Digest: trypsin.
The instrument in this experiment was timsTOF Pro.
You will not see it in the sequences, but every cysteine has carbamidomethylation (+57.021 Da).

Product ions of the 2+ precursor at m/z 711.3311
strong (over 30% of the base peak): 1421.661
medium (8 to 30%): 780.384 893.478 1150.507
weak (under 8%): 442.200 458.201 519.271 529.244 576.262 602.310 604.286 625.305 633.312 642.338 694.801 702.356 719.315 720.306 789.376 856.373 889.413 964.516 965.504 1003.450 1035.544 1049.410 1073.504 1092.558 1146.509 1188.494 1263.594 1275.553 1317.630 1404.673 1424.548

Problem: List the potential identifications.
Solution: SAIFFHDAEQEK - 0.99

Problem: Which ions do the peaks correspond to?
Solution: 604.286 y5; 719.315 y6; 856.373 y7; 1150.507 y9; 1263.594 y10; 889.413 b8; 1146.509 b10; 1275.553 b11; 1421.661 precursor